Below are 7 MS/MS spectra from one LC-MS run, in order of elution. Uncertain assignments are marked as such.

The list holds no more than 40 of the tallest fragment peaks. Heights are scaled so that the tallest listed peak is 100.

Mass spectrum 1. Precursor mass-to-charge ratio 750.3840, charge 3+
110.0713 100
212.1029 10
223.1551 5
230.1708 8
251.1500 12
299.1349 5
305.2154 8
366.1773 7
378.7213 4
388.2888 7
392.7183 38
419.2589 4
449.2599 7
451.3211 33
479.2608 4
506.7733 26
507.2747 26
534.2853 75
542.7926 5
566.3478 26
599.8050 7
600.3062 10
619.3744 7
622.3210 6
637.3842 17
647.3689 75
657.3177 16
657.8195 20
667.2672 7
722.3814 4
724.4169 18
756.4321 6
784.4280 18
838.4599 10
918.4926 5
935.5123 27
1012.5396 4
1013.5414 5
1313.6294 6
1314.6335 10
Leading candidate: (tmtpro)-NDIHLDADDPNSADK(tmtpro) via the M+1 peak
Confidence: 99%
Alternatives: none
Residues whose order the peaks leave open: A7-D8
Assigned peaks:
| m/z | ion |
|---|---|
| 110.0713 | Imm-H |
| 212.1029 | internal PN |
| 223.1551 | internal IH-CO |
| 251.1500 | internal IH |
| 299.1349 | internal PNS |
| 305.2154 | cleaved tag |
| 366.1773 | internal DIH |
| 392.7183 | b(4)^2 |
| 419.2589 | b(1) |
| 449.2599 | b(5)^2 |
| 451.3211 | y(1) |
| 479.2608 | internal DIHL |
| 506.7733 | b(6)^2 |
| 507.2747 | b(6)^2 M+1 |
| 534.2853 | b(2) |
| 566.3478 | y(2) |
| 599.8050 | b(8)^2 |
| 600.3062 | b(8)^2 M+1 |
| 619.3744 | a(3) |
| 637.3842 | y(3) |
| 647.3689 | b(3) |
| 657.3177 | b(9)^2 |
| 657.8195 | b(9)^2 M+1 |
| 724.4169 | y(4) |
| 756.4321 | a(4) |
| 784.4280 | b(4) |
| 838.4599 | y(5) |
| 918.4926 | y(6)-NH3 |
| 935.5123 | y(6) |
| 1012.5396 | b(6) |
| 1013.5414 | b(6) M+1 |
| 1313.6294 | b(9) |
| 1314.6335 | b(9) M+1 |

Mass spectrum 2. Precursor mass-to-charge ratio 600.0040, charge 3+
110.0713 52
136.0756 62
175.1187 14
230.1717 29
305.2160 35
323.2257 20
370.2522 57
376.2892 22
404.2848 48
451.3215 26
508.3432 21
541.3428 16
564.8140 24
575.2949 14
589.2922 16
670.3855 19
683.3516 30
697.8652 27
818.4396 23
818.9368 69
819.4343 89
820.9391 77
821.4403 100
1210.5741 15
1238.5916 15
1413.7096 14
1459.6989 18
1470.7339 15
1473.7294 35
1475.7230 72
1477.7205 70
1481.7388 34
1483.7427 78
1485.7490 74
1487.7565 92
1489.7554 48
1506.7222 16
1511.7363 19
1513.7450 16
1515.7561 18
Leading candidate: (tmtpro)-VHELNEEIGK(tmtpro) with a sodium ion in place of a proton (+21.982 Da) (unlocalised)
Confidence: 90%
Alternatives: none
Assigned peaks:
| m/z | ion |
|---|---|
| 110.0713 | Imm-H |
| 305.2160 | cleaved tag |
| 376.2892 | a(1) |
| 404.2848 | b(1) |
| 451.3215 | y(1) |
| 508.3432 | y(2) |
| 541.3428 | b(2) |
| 564.8140 | y(7)^2 |
| 589.2922 | b(7)^2 |
| 670.3855 | b(3) |
| 697.8652 | y(9)^2 |

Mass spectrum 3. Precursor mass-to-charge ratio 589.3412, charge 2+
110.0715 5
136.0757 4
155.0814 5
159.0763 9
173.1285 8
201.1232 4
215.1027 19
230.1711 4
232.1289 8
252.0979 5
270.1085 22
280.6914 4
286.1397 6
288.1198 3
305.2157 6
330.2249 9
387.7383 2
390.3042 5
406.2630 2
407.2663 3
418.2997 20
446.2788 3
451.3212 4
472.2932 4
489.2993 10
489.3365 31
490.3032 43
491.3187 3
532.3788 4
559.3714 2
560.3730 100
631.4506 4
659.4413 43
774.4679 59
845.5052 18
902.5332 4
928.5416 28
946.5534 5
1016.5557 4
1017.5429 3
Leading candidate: (tmtpro)-LAAVDATVN
Confidence: 99%
Alternatives: none
Residues whose order the peaks leave open: V8-N9
Assigned peaks:
| m/z | ion |
|---|---|
| 173.1285 | internal TV-CO |
| 201.1232 | internal TV |
| 215.1027 | y(2)-NH3 |
| 232.1289 | y(2) |
| 270.1085 | internal DAT-H2O |
| 286.1397 | internal AVD |
| 288.1198 | internal DAT |
| 305.2157 | cleaved tag |
| 390.3042 | a(1) |
| 418.2997 | b(1) |
| 489.3365 | b(2) |
| 532.3788 | a(3) |
| 560.3730 | b(3) |
| 631.4506 | a(4) |
| 659.4413 | b(4) |
| 774.4679 | b(5) |
| 845.5052 | b(6) |
| 928.5416 | b(7)-H2O |
| 946.5534 | b(7) |

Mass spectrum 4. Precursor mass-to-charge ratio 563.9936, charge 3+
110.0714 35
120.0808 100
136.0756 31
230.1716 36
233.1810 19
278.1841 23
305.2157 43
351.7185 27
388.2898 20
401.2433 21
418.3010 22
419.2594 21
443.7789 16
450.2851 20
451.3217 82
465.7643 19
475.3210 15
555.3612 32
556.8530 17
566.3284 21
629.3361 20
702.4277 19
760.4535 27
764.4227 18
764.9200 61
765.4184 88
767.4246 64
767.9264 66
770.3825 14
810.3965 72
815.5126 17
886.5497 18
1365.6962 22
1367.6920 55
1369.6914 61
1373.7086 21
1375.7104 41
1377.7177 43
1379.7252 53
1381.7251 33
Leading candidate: not identified

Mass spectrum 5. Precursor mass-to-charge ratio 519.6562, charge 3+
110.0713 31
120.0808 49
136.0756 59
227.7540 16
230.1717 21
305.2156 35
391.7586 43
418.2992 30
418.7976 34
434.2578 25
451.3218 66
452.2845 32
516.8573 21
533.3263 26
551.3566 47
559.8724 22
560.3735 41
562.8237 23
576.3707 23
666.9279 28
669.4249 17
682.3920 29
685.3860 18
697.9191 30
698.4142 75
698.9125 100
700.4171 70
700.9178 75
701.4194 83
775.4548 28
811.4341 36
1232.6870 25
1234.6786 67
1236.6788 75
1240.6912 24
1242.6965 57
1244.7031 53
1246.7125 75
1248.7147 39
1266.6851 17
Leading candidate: no peptide assigned

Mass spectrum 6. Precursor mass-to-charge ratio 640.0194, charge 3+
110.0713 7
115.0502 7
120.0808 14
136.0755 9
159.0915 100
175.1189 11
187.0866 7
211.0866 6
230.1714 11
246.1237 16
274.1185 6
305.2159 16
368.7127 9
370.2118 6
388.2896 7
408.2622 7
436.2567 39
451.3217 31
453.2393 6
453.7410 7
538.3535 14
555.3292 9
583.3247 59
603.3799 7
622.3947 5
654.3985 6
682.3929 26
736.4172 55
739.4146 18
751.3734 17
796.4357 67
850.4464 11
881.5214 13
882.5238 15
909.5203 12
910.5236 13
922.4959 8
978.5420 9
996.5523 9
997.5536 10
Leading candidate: (tmtpro)-MFVGGLSWDT(-h2o)SK(tmtpro)
Confidence: 85%
Alternatives: none
Residues whose order the peaks leave open: D9-T10
Assigned peaks:
| m/z | ion |
|---|---|
| 115.0502 | internal GG |
| 120.0808 | Imm-F |
| 159.0915 | Imm-W |
| 246.1237 | internal SW-CO |
| 274.1185 | internal SW |
| 305.2159 | cleaved tag |
| 368.7127 | y(4)^2 |
| 408.2622 | a(1) |
| 436.2567 | b(1) |
| 451.3217 | y(1) |
| 453.2393 | y(5)-NH3^2 |
| 453.7410 | y(5)-NH3^2 M+1 |
| 538.3535 | y(2) |
| 555.3292 | a(2) |
| 583.3247 | b(2) |
| 603.3799 | y(3)-H2O |
| 654.3985 | a(3) |
| 682.3929 | b(3) |
| 736.4172 | y(4) |
| 739.4146 | b(4) |
| 796.4357 | b(5) |
| 881.5214 | a(6) |
| 909.5203 | b(6) |
| 910.5236 | b(6) M+1 |
| 922.4959 | y(5) |
| 978.5420 | b(7)-H2O |
| 996.5523 | b(7) |
| 997.5536 | b(7) M+1 |

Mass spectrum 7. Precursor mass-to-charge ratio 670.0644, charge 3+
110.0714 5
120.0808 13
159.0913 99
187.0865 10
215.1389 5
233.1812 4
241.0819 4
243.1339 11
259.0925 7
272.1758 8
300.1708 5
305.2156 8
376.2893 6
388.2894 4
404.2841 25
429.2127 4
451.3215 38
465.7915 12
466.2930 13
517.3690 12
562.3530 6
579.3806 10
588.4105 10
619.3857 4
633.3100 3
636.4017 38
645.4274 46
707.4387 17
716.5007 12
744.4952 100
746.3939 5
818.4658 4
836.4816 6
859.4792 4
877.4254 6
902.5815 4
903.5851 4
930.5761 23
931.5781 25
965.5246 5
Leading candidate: (tmtpro)-VIAGVWLEEAGQK(tmtpro)
Confidence: 99%
Alternatives: none
Residues whose order the peaks leave open: none
Assigned peaks:
| m/z | ion |
|---|---|
| 159.0913 | Imm-W |
| 215.1389 | internal LE-CO |
| 241.0819 | internal EE-H2O |
| 243.1339 | internal LE |
| 259.0925 | internal EE |
| 272.1758 | internal WL-CO |
| 300.1708 | internal WL |
| 305.2156 | cleaved tag |
| 376.2893 | a(1) |
| 404.2841 | b(1) |
| 429.2127 | internal WLE |
| 451.3215 | y(1) |
| 517.3690 | b(2) |
| 562.3530 | y(2)-NH3 |
| 579.3806 | y(2) |
| 588.4105 | b(3) |
| 636.4017 | y(3) |
| 645.4274 | b(4) |
| 707.4387 | y(4) |
| 716.5007 | a(5) |
| 744.4952 | b(5) |
| 818.4658 | y(5)-H2O |
| 836.4816 | y(5) |
| 902.5815 | a(6) |
| 903.5851 | a(6) M+1 |
| 930.5761 | b(6) |
| 931.5781 | b(6) M+1 |
| 965.5246 | y(6) |

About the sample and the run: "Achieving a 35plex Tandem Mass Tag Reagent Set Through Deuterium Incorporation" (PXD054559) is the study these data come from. The sample originates from Homo sapiens. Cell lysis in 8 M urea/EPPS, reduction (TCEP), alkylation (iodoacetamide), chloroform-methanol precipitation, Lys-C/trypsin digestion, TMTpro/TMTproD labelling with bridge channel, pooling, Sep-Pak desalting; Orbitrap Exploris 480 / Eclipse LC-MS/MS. Experimental condition: material: cells. Digestion protease: trypsin. Fragmentation used: HCD.